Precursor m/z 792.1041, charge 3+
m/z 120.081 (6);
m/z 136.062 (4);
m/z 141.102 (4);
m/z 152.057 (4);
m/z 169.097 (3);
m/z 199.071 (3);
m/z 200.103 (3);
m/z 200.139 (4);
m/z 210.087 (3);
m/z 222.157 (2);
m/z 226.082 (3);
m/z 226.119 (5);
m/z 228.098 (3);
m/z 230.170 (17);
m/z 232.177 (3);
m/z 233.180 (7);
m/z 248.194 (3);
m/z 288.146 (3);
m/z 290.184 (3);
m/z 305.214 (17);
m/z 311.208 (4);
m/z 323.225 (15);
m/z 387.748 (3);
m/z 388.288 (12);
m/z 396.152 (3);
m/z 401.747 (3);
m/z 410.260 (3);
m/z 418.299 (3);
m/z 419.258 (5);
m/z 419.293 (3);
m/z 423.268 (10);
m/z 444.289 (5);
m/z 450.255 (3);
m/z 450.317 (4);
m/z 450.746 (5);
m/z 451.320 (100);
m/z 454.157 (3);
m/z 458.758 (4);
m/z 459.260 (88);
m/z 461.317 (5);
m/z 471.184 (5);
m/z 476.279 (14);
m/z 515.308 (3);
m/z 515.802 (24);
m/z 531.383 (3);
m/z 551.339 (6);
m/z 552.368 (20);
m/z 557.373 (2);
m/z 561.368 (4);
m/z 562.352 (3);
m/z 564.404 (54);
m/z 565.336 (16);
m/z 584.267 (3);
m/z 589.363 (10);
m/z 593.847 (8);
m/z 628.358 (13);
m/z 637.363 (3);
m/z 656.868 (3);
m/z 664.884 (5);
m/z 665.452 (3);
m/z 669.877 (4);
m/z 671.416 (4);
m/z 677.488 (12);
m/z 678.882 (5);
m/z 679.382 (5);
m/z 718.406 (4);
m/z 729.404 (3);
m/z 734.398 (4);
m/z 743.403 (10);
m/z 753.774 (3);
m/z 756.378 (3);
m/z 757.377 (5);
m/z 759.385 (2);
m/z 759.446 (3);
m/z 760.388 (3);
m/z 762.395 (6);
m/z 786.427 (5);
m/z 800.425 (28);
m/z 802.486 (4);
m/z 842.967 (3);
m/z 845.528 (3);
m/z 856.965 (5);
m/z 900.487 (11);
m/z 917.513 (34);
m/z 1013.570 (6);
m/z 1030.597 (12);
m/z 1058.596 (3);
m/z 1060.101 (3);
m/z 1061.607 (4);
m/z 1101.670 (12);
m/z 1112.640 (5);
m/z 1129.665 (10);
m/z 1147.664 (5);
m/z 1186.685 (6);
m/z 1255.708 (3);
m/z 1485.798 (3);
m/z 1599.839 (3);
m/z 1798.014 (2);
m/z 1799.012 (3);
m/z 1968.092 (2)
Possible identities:
* (+304.21)-RLNNDLVGS(+79.97)TENLLK(+304.21) (confidence 0.75)
* (+304.21)-RLNNDLVGST(+79.97)ENLLK(+304.21) (confidence 0.20)
Source protein: Macoilin (Maco1, Q7TQE6)
Species: Mus musculus
Annotation under the best match: 451.32 [y1+]; 564.40 [y2+]; 677.49 [y3+]; 729.40 [y10++]; 461.32 [b1+]; 802.49 [b4+]; 401.75 [b4++]; 917.51 [b5+]; 459.26 [b5++]; 1030.60 [b6+]; 515.80 [b6++]; 1129.67 [b7+]; 565.34 [b7++]; 1186.69 [b8+]; 593.85 [b8++]; 1147.66 [y8-H3PO4+]; 557.37 [b2-NH3+]; 671.42 [b3-NH3+]; 900.49 [b5-NH3+]; 450.26 [b5-H2O++]; 450.75 [b5-NH3++]; 1013.57 [b6-NH3+]; 1112.64 [b7-NH3+]; 1255.71 [b9-H3PO4+]; 628.36 [b9-H3PO4++]; 678.88 [b10-H3PO4++]; 1485.80 [b11-H3PO4+]; 743.40 [b11-H3PO4++]; 1599.84 [b12-H3PO4+]; 800.43 [b12-H3PO4++]; 856.97 [b13-H3PO4++]; 1101.67 [a7+]; 759.45 [prec-H3PO4+++]; 786.43 [prec-NH3+++]; 305.21 [intact tag]; 679.38 [b10-H3PO4++ isotope]

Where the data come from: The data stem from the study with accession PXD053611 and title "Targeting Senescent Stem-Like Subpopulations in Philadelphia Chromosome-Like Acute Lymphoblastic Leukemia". Sample species: Mus musculus. Sample conditions: run type: fraction series; material: leukemia cells from xenograft; health: CRLF2-rearranged Ph-like B-cell acute lymphoblastic leukemia; treatment: ruxolitinib in vivo; extract: TiO2 phosphopeptide enrichment; mixed channels: ruxolitinib 0, 3, 7, 28, 56 days in two xenograft models; fraction: 7. enzyme=trypsin. Mass spectrometer: Q Exactive HF. Fragmentation method: HCD.